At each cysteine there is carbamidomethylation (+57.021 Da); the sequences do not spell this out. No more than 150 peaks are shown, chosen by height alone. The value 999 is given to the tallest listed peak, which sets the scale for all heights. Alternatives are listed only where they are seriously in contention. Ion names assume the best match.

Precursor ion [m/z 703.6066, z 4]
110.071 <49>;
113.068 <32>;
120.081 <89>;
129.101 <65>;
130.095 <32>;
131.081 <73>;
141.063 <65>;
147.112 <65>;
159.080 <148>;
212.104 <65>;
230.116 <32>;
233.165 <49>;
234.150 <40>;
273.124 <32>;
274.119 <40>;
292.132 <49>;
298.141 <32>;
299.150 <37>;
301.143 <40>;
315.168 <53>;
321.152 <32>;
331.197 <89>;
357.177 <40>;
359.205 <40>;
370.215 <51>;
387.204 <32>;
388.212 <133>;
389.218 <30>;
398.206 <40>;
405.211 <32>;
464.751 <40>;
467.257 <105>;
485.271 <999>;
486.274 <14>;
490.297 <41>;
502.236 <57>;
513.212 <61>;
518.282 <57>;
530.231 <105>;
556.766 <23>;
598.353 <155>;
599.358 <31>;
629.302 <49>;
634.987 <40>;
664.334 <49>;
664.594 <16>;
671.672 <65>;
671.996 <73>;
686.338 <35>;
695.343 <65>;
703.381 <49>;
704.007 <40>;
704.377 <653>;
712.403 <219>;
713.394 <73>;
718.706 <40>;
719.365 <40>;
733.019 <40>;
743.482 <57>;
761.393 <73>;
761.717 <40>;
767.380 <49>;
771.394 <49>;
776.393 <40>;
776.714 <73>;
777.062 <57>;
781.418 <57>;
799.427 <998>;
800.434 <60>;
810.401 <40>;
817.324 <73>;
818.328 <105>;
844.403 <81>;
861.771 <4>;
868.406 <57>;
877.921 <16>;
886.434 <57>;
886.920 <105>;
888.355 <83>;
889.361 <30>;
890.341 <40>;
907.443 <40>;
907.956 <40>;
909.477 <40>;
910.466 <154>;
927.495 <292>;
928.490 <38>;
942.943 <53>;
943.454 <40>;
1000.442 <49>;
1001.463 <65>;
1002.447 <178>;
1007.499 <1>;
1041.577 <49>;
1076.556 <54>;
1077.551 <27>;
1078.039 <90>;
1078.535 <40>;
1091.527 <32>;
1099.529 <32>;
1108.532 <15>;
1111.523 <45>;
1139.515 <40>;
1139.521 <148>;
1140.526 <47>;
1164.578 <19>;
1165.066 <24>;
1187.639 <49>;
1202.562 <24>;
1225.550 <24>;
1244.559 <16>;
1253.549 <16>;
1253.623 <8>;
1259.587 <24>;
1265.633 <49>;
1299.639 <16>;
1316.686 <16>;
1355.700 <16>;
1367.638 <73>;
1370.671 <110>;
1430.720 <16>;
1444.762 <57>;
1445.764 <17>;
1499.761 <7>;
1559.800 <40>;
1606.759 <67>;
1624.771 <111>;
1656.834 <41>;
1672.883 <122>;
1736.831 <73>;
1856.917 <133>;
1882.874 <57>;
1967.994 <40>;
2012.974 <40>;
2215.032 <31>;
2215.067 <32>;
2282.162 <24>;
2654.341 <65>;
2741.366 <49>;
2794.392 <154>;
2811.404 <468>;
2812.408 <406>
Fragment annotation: y1+ = 147.11; y3+ = 331.20; y4+ = 388.21; y5+ = 485.27; y6+ = 598.35; y7+ = 712.40; y8+ = 799.43; y9+ = 927.50; y11+ = 1187.64; y12+ = 1316.69; y13+ = 1444.76; y14+ = 1559.80; y15+ = 1672.88; y18+ = 1967.99; y20+++ = 718.71; y21+ = 2282.16; y21+++ = 761.39; y25++ = 1370.67; b3+ = 230.12; b5+ = 530.23; b8+ = 844.40; b10+ = 1002.45; b11+ = 1139.52; b13+ = 1367.64; b15+ = 1624.77; b16++ = 886.43; b18+ = 2012.97; b18+++ = 671.67; b21+++ = 776.39; y1-H2O+ = 129.10; y4-H2O+ = 370.22; y5-H2O+ = 467.26; y8-H2O+ = 781.42; y9-H2O+ = 909.48; y9-NH3+ = 910.47; y12-NH3+ = 1299.64; y14-H2O++ = 771.39; b2-H2O+ = 141.06; b3-H2O+ = 212.10; b5-NH3+ = 513.21; b6-NH3++ = 321.15; b15-H2O+ = 1606.76; b16-NH3++ = 877.92; a2+ = 131.08; a5+ = 502.24; a11+ = 1111.52; prec+ = 2811.40; internal-KGE = 315.17; internal-KEF-H2O = 387.20; internal-FLQ = 389.22; internal-KEF = 405.21; imm H = 110.07; imm F = 120.08; y5+ 13C = 486.27; y6+ 13C = 599.36; y8+ 13C = 800.43; y9+ 13C = 928.49; b11+ 13C = 1140.53; y13+ 13C = 1445.76; prec+ 13C = 2812.41
Peptide candidates:
  ASANWKGETGHIDKEFLQSNLPGPSK - 99%
PTMs: none; Calculated monoisotopic mass: 2810.3988 Da; Error: -0.5 ppm; Share of listed intensity explained: 61%; Bond coverage: 20 of 25; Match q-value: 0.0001; Measured neutral mass: 2810.397 Da; Order not fixed by the main ion series: S2-A3, N4-W5, G7-E8, T9-G10, P24-S25

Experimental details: Recorded for this sample: organism: Schwanniomyces etchellsii; strain: CECT 11406; material: yeast cells. Proteins were digested with trypsin. Acquired on TripleTOF 6600+.